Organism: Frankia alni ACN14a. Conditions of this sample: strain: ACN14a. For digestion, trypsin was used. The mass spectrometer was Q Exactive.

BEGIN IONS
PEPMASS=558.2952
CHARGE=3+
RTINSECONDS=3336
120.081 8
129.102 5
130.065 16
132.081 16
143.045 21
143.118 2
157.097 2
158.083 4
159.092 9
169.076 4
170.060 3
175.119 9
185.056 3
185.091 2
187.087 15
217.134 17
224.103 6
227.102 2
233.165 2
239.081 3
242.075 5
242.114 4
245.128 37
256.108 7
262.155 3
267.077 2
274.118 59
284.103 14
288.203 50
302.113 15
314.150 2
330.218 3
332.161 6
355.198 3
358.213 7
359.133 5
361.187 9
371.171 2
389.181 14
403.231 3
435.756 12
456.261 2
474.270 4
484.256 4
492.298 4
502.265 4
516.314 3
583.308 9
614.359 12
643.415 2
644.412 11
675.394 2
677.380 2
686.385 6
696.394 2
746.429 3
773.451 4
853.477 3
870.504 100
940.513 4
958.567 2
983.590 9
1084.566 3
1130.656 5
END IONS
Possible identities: {"DWGSPFIPEKLDLR": "99%"}
Monoisotopic mass: 1671.8621 Da
Intensity explained: 75%
Bond coverage: 12 of 13
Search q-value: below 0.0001
Source protein: FMN-dependent alpha-hydroxy acid dehydrogenase (FRAAL3579, Q0RJT8)
Measured neutral mass: 1671.864 Da
Residues the ladder does not order: D1-W2
Fragment assignments:
870.504,y7
274.118,a2
288.203,y2
245.128,internal PF
217.134,internal PF-CO
302.113,b2
284.103,b2-H2O
389.181,internal GSPF
435.756,y7^2+
614.359,y10^2+
644.412,y5
583.308,internal PEKLD
159.092,imm(W)
175.119,y1
983.590,y8
120.081,imm(F)
358.213,internal PFI
686.385,y12^2+
224.103,internal GSP-H2O
332.161,internal SPF
1130.656,y9
359.133,b3
773.451,y6
492.298,y8^2+
242.114,internal GSP
516.314,y4
355.198,internal PEK
403.231,y3
853.477,y7-NH3
696.394,internal PEKLDL
314.150,internal SPF-H2O
227.102,internal PE
185.091,internal SP
157.097,internal SP-CO
677.380,y12-H2O^2+